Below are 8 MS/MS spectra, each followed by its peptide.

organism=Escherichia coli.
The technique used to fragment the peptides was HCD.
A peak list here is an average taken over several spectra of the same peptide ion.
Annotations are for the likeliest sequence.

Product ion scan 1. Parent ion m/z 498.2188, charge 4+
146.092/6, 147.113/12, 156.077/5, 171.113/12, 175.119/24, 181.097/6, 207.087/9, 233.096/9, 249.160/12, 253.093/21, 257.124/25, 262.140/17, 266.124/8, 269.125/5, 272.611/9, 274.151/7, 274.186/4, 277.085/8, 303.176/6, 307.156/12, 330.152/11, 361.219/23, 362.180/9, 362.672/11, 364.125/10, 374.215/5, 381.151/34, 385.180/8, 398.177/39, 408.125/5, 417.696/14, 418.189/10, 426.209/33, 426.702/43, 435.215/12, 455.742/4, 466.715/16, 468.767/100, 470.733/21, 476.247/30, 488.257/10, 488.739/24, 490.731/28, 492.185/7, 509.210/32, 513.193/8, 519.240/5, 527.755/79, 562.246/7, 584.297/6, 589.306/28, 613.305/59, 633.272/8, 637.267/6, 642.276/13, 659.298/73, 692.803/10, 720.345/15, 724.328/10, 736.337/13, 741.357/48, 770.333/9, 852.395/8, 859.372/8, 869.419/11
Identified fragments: 147.113 -> y1 +K, 262.140 -> y2 +D, 562.246 -> y5 +GNE, 659.298 -> y6 +P, 330.152 -> y6^2+, 642.276 -> y11^2+, 692.803 -> y12^2+ +T, 253.093 -> b2 +HN[Deamidated], 381.151 -> b3 +Q, 509.210 -> b4 +Q, 770.333 -> y7-17, 385.180 -> y7-18^2+, 633.272 -> y11-18^2+, 364.125 -> b3-17, 492.185 -> b4-17, 269.125 -> internal-PGN, 513.193 -> internal-PGNED
Best hit: HN[Deamidated]QQPTETEHQPGNEDK (high)
Theoretical neutral mass: 1988.8460 Da

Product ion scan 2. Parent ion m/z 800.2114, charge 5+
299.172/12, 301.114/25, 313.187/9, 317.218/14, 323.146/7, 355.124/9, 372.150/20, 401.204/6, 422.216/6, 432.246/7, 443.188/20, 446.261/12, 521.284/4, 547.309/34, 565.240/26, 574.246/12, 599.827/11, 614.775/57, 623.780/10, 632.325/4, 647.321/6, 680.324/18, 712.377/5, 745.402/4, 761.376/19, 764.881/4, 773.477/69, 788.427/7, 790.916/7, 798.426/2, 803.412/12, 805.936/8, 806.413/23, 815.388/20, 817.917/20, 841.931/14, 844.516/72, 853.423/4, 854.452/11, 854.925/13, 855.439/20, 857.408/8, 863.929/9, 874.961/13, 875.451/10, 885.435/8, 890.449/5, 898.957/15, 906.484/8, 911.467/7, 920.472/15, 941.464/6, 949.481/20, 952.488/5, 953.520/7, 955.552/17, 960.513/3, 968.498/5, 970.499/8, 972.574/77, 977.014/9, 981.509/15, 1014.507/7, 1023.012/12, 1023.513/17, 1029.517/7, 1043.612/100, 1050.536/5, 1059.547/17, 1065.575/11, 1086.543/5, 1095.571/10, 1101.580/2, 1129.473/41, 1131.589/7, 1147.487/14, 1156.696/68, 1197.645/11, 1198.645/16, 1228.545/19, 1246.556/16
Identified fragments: 432.246 -> y4, 906.484 -> y8, 712.377 -> y12^2+, 806.413 -> y14^2+ +GM, 841.931 -> y15^2+ +A, 898.957 -> y16^2+ +N, 949.481 -> y17^2+ +T, 1023.012 -> y18^2+ +F, 323.146 -> b3 +GHQ, 422.216 -> b4 +V, 521.284 -> b5 +V, 853.423 -> b9, 1065.575 -> b11 +LV, 764.881 -> b15^2+, 863.929 -> b17^2+ +PT, 920.472 -> b18^2+ +L, 977.014 -> b19^2+ +L, 1050.536 -> b20^2+ +F, 890.449 -> y16-17^2+, 1014.507 -> y18-17^2+, 854.925 -> b17-18^2+, 911.467 -> b18-18^2+, 968.498 -> b19-17^2+, 855.439 -> b17-18^2+ M+1, 1023.513 -> y18^2+ M+1
Best hit: GHQVVASSSLVPHNDPTLLFTNAGMNQFKDVFLGLDK (fairly high)
Theoretical neutral mass: 3996.0204 Da

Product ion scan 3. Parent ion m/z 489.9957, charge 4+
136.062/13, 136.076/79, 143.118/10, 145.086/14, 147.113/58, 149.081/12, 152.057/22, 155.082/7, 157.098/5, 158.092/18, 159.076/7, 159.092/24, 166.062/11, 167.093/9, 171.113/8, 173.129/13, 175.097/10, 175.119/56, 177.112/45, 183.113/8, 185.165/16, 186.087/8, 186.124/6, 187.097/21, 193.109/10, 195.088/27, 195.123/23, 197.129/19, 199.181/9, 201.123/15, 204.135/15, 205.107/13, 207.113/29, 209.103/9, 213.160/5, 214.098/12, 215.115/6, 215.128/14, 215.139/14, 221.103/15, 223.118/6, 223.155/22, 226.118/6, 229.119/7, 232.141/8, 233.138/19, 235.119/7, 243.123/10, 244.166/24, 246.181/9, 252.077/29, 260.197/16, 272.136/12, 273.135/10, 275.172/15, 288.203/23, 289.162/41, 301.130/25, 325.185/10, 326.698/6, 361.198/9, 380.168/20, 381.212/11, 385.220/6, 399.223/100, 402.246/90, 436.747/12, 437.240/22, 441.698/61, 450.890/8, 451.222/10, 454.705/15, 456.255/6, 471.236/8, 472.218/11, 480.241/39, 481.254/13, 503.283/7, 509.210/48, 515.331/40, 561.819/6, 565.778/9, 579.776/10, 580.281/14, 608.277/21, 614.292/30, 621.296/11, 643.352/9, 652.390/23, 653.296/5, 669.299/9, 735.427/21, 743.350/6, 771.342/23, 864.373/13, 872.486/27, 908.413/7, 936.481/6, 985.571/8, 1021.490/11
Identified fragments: 175.119 -> y1 +R, 232.141 -> y2 +G, 289.162 -> y3 +G, 145.086 -> y3^2+, 402.246 -> y4 +L, 515.331 -> y5 +L, 652.390 -> y6 +H, 326.698 -> y6^2+, 936.481 -> y8 +HM[Oxidation], 195.088 -> b2 +HG, 380.168 -> b4 +GQ, 509.210 -> b5 +E, 608.277 -> b6 +V, 771.342 -> b7 +Y, 454.705 -> b8^2+ +H, 1021.490 -> b9 +I, 579.776 -> b10^2+ +H, 653.296 -> b11^2+ +M[Oxidation], 158.092 -> y1-17, 215.115 -> y2-17, 272.136 -> y3-17, 385.220 -> y4-17, 735.427 -> y7-64, 872.486 -> y8-64, 985.571 -> y9-64, 167.093 -> a2, 580.281 -> a6, 743.350 -> a7, 136.076 -> Imm-Y
Best hit: HGGQEVYHIHM[Oxidation]HLLGGR (high)
Theoretical neutral mass: 1955.9537 Da

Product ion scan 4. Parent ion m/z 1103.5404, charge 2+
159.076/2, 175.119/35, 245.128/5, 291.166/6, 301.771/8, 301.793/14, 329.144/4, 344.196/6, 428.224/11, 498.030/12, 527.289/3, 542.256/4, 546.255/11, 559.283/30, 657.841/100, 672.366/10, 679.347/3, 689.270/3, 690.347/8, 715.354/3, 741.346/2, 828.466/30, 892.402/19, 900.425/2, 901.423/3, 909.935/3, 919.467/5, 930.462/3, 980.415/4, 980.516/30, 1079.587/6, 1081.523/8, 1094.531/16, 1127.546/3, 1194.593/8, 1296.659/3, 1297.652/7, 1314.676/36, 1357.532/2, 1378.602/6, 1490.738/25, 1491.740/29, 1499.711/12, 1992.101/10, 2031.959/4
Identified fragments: 175.119 -> y1 +R, 559.283 -> y5, 672.366 -> y6 +I, 828.466 -> y7 +R, 1314.676 -> y12, 657.841 -> y12^2+, 715.354 -> y13^2+ +N[Deamidated], 930.462 -> y17^2+, 159.076 -> b2 +GT, 690.347 -> b7, 892.402 -> b9 +SN[Deamidated], 1378.602 -> b14, 2031.959 -> b20, 542.256 -> y5-17, 1127.546 -> y10-17, 1296.659 -> y12-18, 1297.652 -> y12-17, 1499.711 -> y14-17, 329.144 -> b4-18, 1094.531 -> prec-18^2+, 245.128 -> internal-PF, 344.196 -> internal-PFV, 546.255 -> internal-PFVSN[Deamidated]
Best hit: GTSTPFVSN[Deamidated]GLNSDRIPGTER (high)
Theoretical neutral mass: 2205.0662 Da

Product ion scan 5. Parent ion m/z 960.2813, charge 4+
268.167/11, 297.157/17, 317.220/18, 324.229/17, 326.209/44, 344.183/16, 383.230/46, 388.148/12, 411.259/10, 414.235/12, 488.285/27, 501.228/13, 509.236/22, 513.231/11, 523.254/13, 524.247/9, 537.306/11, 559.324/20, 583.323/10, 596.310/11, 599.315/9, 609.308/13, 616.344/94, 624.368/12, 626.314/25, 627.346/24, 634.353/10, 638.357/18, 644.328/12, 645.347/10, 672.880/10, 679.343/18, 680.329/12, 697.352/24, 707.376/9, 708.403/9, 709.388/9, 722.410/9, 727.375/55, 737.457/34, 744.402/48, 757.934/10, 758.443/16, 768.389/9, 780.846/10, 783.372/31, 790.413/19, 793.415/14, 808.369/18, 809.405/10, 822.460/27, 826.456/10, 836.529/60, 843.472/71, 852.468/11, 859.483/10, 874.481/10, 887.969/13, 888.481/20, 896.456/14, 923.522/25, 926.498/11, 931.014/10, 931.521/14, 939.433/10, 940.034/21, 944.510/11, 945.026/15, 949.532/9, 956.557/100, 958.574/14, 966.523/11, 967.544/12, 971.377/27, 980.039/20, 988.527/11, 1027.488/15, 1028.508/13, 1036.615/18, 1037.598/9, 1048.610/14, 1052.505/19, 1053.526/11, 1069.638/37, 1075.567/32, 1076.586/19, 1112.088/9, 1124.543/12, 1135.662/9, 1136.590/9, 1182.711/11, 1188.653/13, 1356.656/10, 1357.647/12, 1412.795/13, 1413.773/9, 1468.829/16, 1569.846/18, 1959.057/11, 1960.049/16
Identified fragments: 317.220 -> y3 +IGK, 488.285 -> y5 +GN, 559.324 -> y6 +A, 616.344 -> y7 +G, 744.402 -> y8 +Q, 843.472 -> y9 +V, 956.557 -> y10 +L, 1069.638 -> y11 +I, 1182.711 -> y12 +L, 1412.795 -> y14 +N[Deamidated]D, 414.235 -> b4, 624.368 -> b6 +PI, 737.457 -> b7 +L, 836.529 -> b8 +V, 1048.610 -> b10 +PD, 672.880 -> b13^2+ +PAQ, 722.410 -> b14^2+ +V, 757.934 -> b15^2+ +A, 822.460 -> b16^2+ +E, 887.969 -> b17^2+ +M, 944.510 -> b18^2+ +L, 1959.057 -> b19 +A, 980.039 -> b19^2+, 599.315 -> y7-17, 727.375 -> y8-17, 826.456 -> y9-17, 931.521 -> y19-18^2+, 967.544 -> y20-17^2+, 268.167 -> internal-APV, 297.157 -> internal-PAQ, 324.229 -> internal-PIL, 411.259 -> internal-PVLT, 509.236 -> internal-PDPAQ, 596.310 -> internal-PAQVAE, 758.443 -> b15^2+ M+1, 888.481 -> b17^2+ M+1, 945.026 -> b18^2+ M+1, 1960.049 -> b19 M+1
Best hit: GKIDPILVPDPAQVAEMLAPVLTGN[Deamidated]DLILVQGAGNIGK (high)
Theoretical neutral mass: 3837.0962 Da

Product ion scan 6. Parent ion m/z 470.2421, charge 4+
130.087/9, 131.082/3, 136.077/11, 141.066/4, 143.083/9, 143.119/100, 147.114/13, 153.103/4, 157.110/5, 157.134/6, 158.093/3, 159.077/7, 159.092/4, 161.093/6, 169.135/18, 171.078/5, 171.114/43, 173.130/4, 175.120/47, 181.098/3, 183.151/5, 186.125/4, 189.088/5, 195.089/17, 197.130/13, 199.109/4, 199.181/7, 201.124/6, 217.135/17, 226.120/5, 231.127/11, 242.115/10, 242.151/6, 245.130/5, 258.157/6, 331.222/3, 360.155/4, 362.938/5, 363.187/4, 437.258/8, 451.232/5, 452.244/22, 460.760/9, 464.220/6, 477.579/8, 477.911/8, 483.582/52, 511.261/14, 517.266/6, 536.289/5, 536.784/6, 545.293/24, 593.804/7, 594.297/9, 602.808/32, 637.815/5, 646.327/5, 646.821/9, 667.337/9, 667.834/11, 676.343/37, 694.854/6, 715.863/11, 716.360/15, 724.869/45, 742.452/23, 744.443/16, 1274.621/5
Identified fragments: 175.120 -> y1 +R, 331.222 -> y2 +R, 437.258 -> y7^2+, 545.293 -> y9^2+ +SE, 602.808 -> y10^2+ +D, 676.343 -> y11^2+ +F, 451.232 -> y11^3+, 724.869 -> y12^2+ +P, 483.582 -> y12^3+, 517.266 -> y13^3+ +T, 171.114 -> b2 +GL, 242.151 -> b3 +A, 157.110 -> y1-18, 158.093 -> y1-17, 536.289 -> y9-18^2+, 536.784 -> y9-17^2+, 593.804 -> y10-18^2+, 594.297 -> y10-17^2+, 667.337 -> y11-18^2+, 667.834 -> y11-17^2+, 715.863 -> y12-18^2+, 716.360 -> y12-17^2+, 153.103 -> b2-18, 143.119 -> a2, 131.082 -> internal-AS-28, 141.066 -> internal-AS-18, 159.077 -> internal-AS, 161.093 -> internal-ST-28, 171.078 -> internal-ST-18, 181.098 -> internal-TP-18, 189.088 -> internal-ST, 199.109 -> internal-TP, 217.135 -> internal-PF-28, 245.130 -> internal-PF, 258.157 -> internal-RT, 360.155 -> internal-PFD
Best hit: GLASTPFDSEGVRTERR (high)
Theoretical neutral mass: 1876.9391 Da

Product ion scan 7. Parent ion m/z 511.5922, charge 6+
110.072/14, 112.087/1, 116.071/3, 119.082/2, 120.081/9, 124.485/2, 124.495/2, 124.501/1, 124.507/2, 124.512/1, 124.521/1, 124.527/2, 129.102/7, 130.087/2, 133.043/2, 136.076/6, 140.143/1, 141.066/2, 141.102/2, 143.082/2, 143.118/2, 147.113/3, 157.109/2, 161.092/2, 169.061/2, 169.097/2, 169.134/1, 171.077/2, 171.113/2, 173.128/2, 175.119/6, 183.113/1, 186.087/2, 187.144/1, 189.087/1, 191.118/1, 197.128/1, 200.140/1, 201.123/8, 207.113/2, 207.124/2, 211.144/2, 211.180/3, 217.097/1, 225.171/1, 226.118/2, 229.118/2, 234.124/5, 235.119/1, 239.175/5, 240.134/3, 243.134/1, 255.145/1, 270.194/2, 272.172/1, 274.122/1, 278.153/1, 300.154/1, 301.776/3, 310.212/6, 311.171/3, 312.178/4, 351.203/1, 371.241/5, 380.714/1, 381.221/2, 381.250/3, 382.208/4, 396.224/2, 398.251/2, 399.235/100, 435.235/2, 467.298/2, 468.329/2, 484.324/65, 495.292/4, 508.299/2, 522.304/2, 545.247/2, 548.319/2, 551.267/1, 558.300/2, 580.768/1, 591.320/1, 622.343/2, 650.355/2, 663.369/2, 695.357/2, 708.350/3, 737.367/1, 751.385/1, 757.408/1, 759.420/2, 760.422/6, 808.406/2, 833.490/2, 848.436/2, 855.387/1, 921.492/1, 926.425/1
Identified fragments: 175.119 -> y1 +R, 312.178 -> y2 +H, 508.299 -> y4 +PV, 622.343 -> y5 +N, 737.367 -> y6 +D, 808.406 -> y7 +A, 921.492 -> y8 +L, 695.357 -> y12^2+, 157.109 -> y1-18, 240.134 -> b3-18, 110.072 -> Imm-H, 112.087 -> Imm-R-17, 133.043 -> Imm-C(cam), 136.076 -> Imm-Y
Best hit: GSLTC[Carbamidomethyl]N[Deamidated]LTIHGVQGHVAYPHLADNPVHR (fairly high)
Theoretical neutral mass: 3063.5097 Da

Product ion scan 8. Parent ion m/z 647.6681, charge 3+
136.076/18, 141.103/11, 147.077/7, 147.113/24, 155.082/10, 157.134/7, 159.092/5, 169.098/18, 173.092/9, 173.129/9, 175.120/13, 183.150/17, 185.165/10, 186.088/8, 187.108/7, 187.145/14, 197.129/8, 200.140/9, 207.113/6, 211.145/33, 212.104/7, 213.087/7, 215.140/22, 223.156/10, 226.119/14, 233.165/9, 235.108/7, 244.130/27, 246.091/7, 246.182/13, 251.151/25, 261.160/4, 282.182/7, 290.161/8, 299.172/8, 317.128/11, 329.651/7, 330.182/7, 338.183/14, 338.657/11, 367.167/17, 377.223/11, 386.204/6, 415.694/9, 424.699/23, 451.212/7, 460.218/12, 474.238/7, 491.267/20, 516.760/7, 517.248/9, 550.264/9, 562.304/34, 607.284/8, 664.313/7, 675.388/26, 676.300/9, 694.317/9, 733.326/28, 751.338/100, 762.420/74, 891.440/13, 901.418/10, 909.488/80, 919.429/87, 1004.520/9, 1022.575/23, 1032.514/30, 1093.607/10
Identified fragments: 147.113 -> y1 +K, 246.182 -> y2 +V, 377.223 -> y3 +M, 491.267 -> y4 +N, 562.304 -> y5 +A, 675.388 -> y6 +L, 762.420 -> y7 +S, 909.488 -> y8 +F, 1022.575 -> y9 +L, 1093.607 -> y10 +A, 251.151 -> b2 +HL, 338.183 -> b3 +S, 550.264 -> b5 +PD, 607.284 -> b6 +G, 694.317 -> b7 +S, 751.338 -> b8 +G, 424.699 -> b9^2+ +P, 919.429 -> b10 +A, 460.218 -> b10^2+, 1032.514 -> b11 +L, 516.760 -> b11^2+, 474.238 -> y4-17, 676.300 -> b7-18, 338.657 -> b7-18^2+, 733.326 -> b8-18, 367.167 -> b8-18^2+, 415.694 -> b9-18^2+, 901.418 -> b10-18, 451.212 -> b10-18^2+, 223.156 -> a2, 891.440 -> a10, 1004.520 -> a11, 141.103 -> internal-PA-28, 155.082 -> internal-GP, 169.098 -> internal-PA, 186.088 -> internal-AN, 207.113 -> internal-FS-28, 213.087 -> internal-PD, 226.119 -> internal-GPA, 233.165 -> internal-LF-28, 235.108 -> internal-FS, 246.091 -> internal-NM, 261.160 -> internal-LF, 282.182 -> internal-PAL, 299.172 -> internal-LAN, 317.128 -> internal-ANM, 386.204 -> internal-SLAN
Best hit: HLSPDGSGPALFSLANMVK (high)
Theoretical neutral mass: 1939.9826 Da